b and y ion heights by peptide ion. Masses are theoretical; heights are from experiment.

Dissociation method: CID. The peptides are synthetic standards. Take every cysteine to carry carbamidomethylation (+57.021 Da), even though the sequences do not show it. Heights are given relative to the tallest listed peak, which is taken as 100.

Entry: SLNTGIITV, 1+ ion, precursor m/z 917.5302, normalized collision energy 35
  [315.166] 1 [b3]
  [332.218] 2 [y3]
  [416.214] 4 [b4]
  [445.302] 2 [y4]
  [473.235] 6 [b5]
  [502.324] 3 [y5]
  [586.320] 63 [b6]
  [603.371] 22 [y6]
  [699.404] 100 [b7]
  [717.414] 45 [y7]
  [800.451] 77 [b8]
  [830.498] 1 [y8]

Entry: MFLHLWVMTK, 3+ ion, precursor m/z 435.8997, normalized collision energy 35
  [147.113] 1 [y1]
  [190.104] 1 [y3^2]
  [239.638] 1 [y4^2]
  [248.160] 1 [y2]
  [265.133] 2 [b4^2]
  [279.116] 15 [b2]
  [321.675] 4 [b5^2]
  [332.678] 2 [y5^2]
  [379.201] 9 [y3]
  [389.220] 15 [y6^2]
  [392.200] 11 [b3]
  [414.715] 19 [b6^2]
  [457.749] 10 [y7^2]
  [464.249] 1 [b7^2]
  [478.269] 9 [y4]
  [514.292] 90 [y8^2]
  [529.259] 6 [b4]
  [580.293] 4 [b9^2]
  [587.826] 100 [y9^2]
  [642.343] 3 [b5]
  [664.349] 7 [y5]
  [777.433] 3 [y6]
  [828.423] 1 [b6]
  [914.492] 1 [y7]
  [927.491] 1 [b7]

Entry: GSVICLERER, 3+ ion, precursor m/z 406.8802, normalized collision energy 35
  [145.061] 5 [b2]
  [175.119] 1 [y1]
  [230.635] 1 [y3^2]
  [244.129] 3 [b3]
  [295.156] 2 [y4^2]
  [304.162] 1 [y2]
  [351.698] 2 [y5^2]
  [357.213] 3 [b4]
  [431.714] 19 [y6^2]
  [458.239] 1 [b8^2]
  [460.263] 1 [y3]
  [488.256] 100 [y7^2]
  [517.244] 1 [b5]
  [522.761] 1 [b9^2]
  [537.790] 47 [y8^2]
  [581.306] 1 [y9^2]
  [589.305] 1 [y4]
  [630.328] 1 [b6]
  [702.389] 1 [y5]
  [759.371] 1 [b7]

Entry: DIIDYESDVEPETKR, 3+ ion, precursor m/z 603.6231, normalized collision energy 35
  [175.119] 1 [y1]
  [229.118] 6 [b2]
  [267.156] 1 [y4^2]
  [303.214] 1 [y2]
  [315.682] 1 [y5^2]
  [342.202] 2 [b3]
  [380.203] 1 [y6^2]
  [404.262] 1 [y3]
  [429.738] 1 [y7^2]
  [457.229] 1 [b4]
  [487.251] 1 [y8^2]
  [530.767] 1 [y9^2]
  [533.304] 1 [y4]
  [595.288] 3 [y10^2]
  [620.293] 1 [b5]
  [630.357] 1 [y5]
  [676.820] 6 [y11^2]
  [734.334] 28 [y12^2]
  [749.335] 1 [b6]
  [759.400] 1 [y6]
  [790.876] 100 [y13^2]
  [817.875] 1 [b14^2]
  [836.367] 1 [b7]
  [847.418] 1 [y14^2]
  [858.468] 1 [y7]
  [951.394] 1 [b8]
  [973.495] 1 [y8]
  [1050.463] 1 [b9]
  [1060.527] 1 [y9]
  [1179.505] 1 [b10]

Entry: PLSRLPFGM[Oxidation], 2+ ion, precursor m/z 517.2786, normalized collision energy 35
  [166.053] 11 [y1]
  [211.144] 16 [b2]
  [223.075] 10 [y2]
  [284.184] 1 [b5^2]
  [298.176] 2 [b3]
  [370.143] 7 [y3]
  [406.245] 5 [b7^2]
  [412.210] 1 [y7^2]
  [434.756] 17 [b8^2]
  [454.277] 21 [b4]
  [467.196] 60 [y4]
  [468.752] 7 [y8^2]
  [567.361] 59 [b5]
  [580.280] 7 [y5]
  [664.414] 6 [b6]
  [736.381] 9 [y6]
  [811.482] 25 [b7]
  [823.413] 100 [y7]
  [868.504] 17 [b8]
  [936.497] 13 [y8]

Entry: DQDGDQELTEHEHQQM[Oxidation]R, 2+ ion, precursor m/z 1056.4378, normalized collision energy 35
  [322.154] 1 [y2]
  [359.120] 1 [b3]
  [416.141] 1 [b4]
  [450.213] 4 [y3]
  [531.168] 3 [b5]
  [555.741] 1 [y8^2]
  [578.271] 9 [y4]
  [606.265] 2 [y9^2]
  [659.227] 2 [b6]
  [662.807] 4 [y10^2]
  [699.276] 1 [b12^2]
  [715.330] 25 [y5]
  [727.328] 2 [y11^2]
  [788.269] 6 [b7]
  [791.357] 54 [y12^2]
  [831.835] 3 [b14^2]
  [844.373] 20 [y6]
  [848.871] 4 [y13^2]
  [877.382] 100 [y14^2]
  [895.864] 1 [b15^2]
  [901.353] 6 [b8]
  [934.895] 24 [y15^2]
  [969.382] 3 [b16^2]
  [981.432] 66 [y7]
  [998.924] 65 [y16^2]
  [1002.401] 6 [b9]
  [1110.474] 17 [y8]
  [1131.444] 6 [b10]
  [1211.522] 26 [y9]
  [1268.503] 17 [b11]
  [1324.606] 17 [y10]
  [1397.545] 27 [b12]
  [1453.649] 6 [y11]
  [1534.604] 14 [b13]
  [1581.707] 2 [y12]
  [1662.663] 8 [b14]
  [1696.734] 1 [y13]
  [1753.756] 1 [y14]
  [1790.721] 4 [b15]
  [1868.783] 1 [y15]
  [1937.757] 3 [b16]

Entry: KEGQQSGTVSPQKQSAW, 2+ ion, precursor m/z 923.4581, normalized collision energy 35
  [258.145] 1 [b2]
  [276.134] 2 [y2]
  [315.166] 1 [b3]
  [363.166] 2 [y3]
  [443.225] 3 [b4]
  [458.230] 2 [b9^2]
  [466.235] 1 [y8^2]
  [491.225] 5 [y4]
  [550.273] 1 [b11^2]
  [566.293] 2 [y10^2]
  [571.283] 7 [b5]
  [614.302] 1 [b12^2]
  [619.320] 18 [y5]
  [638.320] 2 [y12^2]
  [658.315] 10 [b6]
  [678.349] 3 [b13^2]
  [702.349] 1 [y13^2]
  [715.337] 6 [b7]
  [742.379] 43 [b14^2]
  [747.378] 2 [y6]
  [766.379] 2 [y14^2]
  [785.895] 44 [b15^2]
  [794.889] 10 [y15^2]
  [816.385] 11 [b8]
  [821.413] 100 [b16^2]
  [844.431] 63 [y7]
  [859.411] 8 [y16^2]
  [915.453] 35 [b9]
  [931.463] 22 [y8]
  [1002.485] 70 [b10]
  [1030.532] 8 [y9]
  [1099.538] 3 [b11]
  [1131.579] 4 [y10]
  [1188.601] 9 [y11]
  [1227.596] 26 [b12]
  [1275.633] 14 [y12]
  [1355.691] 28 [b13]
  [1403.691] 4 [y13]
  [1483.750] 1 [b14]
  [1531.750] 1 [y14]
  [1570.782] 1 [b15]
  [1588.771] 6 [y15]
  [1717.814] 1 [y16]

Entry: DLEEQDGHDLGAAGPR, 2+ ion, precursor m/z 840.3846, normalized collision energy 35
  [272.172] 3 [y2]
  [329.193] 16 [y3]
  [358.161] 7 [b3]
  [400.230] 19 [y4]
  [447.233] 2 [y9^2]
  [471.267] 12 [y5]
  [475.744] 4 [y10^2]
  [487.203] 10 [b4]
  [520.202] 1 [b9^2]
  [528.289] 63 [y6]
  [533.257] 3 [y11^2]
  [597.286] 11 [y12^2]
  [605.255] 1 [b11^2]
  [615.262] 4 [b5]
  [640.773] 1 [b12^2]
  [641.373] 78 [y7]
  [661.808] 43 [y13^2]
  [676.292] 1 [b13^2]
  [726.329] 42 [y14^2]
  [730.289] 11 [b6]
  [753.329] 1 [b15^2]
  [756.400] 80 [y8]
  [782.871] 88 [y15^2]
  [893.459] 38 [y9]
  [924.369] 32 [b8]
  [950.480] 100 [y10]
  [1039.396] 51 [b9]
  [1065.507] 76 [y11]
  [1152.480] 35 [b10]
  [1193.566] 23 [y12]
  [1209.502] 10 [b11]
  [1280.539] 18 [b12]
  [1322.608] 12 [y13]
  [1351.576] 22 [b13]
  [1408.598] 8 [b14]
  [1451.651] 3 [y14]
  [1505.650] 1 [b15]

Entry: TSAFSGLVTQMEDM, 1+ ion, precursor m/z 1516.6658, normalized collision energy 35
  [525.168] 1 [y4]
  [551.246] 3 [b6]
  [653.227] 6 [y5]
  [664.330] 2 [b7]
  [754.275] 33 [y6]
  [763.398] 58 [b8]
  [853.343] 17 [y7]
  [864.446] 17 [b9]
  [966.427] 8 [y8]
  [992.505] 38 [b10]
  [1023.449] 17 [y9]
  [1110.481] 30 [y10]
  [1123.545] 63 [b11]
  [1252.588] 52 [b12]
  [1257.549] 32 [y11]
  [1328.586] 18 [y12]
  [1367.615] 100 [b13]

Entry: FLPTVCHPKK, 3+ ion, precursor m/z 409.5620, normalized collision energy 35
  [138.108] 1 [y2^2]
  [147.113] 1 [y1]
  [255.163] 1 [y4^2]
  [261.160] 14 [b2]
  [275.208] 1 [y2]
  [335.179] 1 [y5^2]
  [358.213] 1 [b3]
  [372.261] 1 [y3]
  [384.713] 1 [y6^2]
  [428.213] 1 [b7^2]
  [435.237] 1 [y7^2]
  [459.260] 1 [b4]
  [483.763] 100 [y8^2]
  [509.319] 1 [y4]
  [540.305] 1 [y9^2]
  [558.329] 1 [b5]
  [669.350] 1 [y5]
  [718.359] 1 [b6]
  [768.419] 1 [y6]
  [952.471] 1 [b8]

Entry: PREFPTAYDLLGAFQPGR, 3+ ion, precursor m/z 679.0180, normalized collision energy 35
  [229.130] 1 [y4^2]
  [232.140] 1 [y2]
  [254.161] 1 [b2]
  [302.664] 1 [y5^2]
  [314.166] 1 [b5^2]
  [329.193] 33 [y3]
  [338.182] 1 [y6^2]
  [366.693] 1 [y7^2]
  [383.204] 2 [b3]
  [400.208] 1 [b7^2]
  [423.235] 4 [y8^2]
  [457.252] 19 [y4]
  [479.777] 1 [y9^2]
  [481.740] 1 [b8^2]
  [530.272] 4 [b4]
  [537.291] 1 [y10^2]
  [539.254] 8 [b9^2]
  [595.796] 33 [b10^2]
  [604.320] 33 [y5]
  [627.325] 1 [b5]
  [652.338] 47 [b11^2]
  [654.341] 4 [y12^2]
  [675.357] 1 [y6]
  [704.865] 1 [y13^2]
  [716.367] 20 [b13^2]
  [728.373] 2 [b6]
  [732.379] 57 [y7]
  [753.391] 1 [y14^2]
  [789.901] 37 [b14^2]
  [799.410] 2 [b7]
  [845.463] 15 [y8]
  [853.930] 100 [b15^2]
  [902.457] 4 [b16^2]
  [930.968] 2 [b17^2]
  [958.547] 2 [y9]
  [962.473] 2 [b8]
  [969.497] 1 [y17^2]
  [1073.574] 1 [y10]
  [1077.500] 3 [b9]
  [1190.584] 3 [b10]
  [1236.637] 1 [y11]
  [1303.668] 1 [b11]
  [1360.690] 1 [b12]
  [1408.722] 1 [y13]
  [1431.727] 1 [b13]
  [1505.775] 1 [y14]

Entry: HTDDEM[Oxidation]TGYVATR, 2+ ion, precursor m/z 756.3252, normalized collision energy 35
  [239.114] 15 [b2]
  [276.167] 2 [y2]
  [347.204] 25 [y3]
  [354.141] 13 [b3]
  [373.127] 1 [b6^2]
  [446.272] 23 [y4]
  [452.161] 2 [b8^2]
  [469.168] 28 [b4]
  [522.245] 1 [y9^2]
  [598.210] 18 [b5]
  [609.336] 7 [y5]
  [637.272] 4 [y11^2]
  [666.357] 32 [y6]
  [687.796] 18 [y12^2]
  [745.246] 7 [b6]
  [767.405] 28 [y7]
  [846.293] 9 [b7]
  [903.315] 5 [b8]
  [914.440] 21 [y8]
  [1043.483] 57 [y9]
  [1066.378] 11 [b9]
  [1158.510] 33 [y10]
  [1165.447] 24 [b10]
  [1236.484] 5 [b11]
  [1273.536] 100 [y11]
  [1337.531] 6 [b12]
  [1374.584] 41 [y12]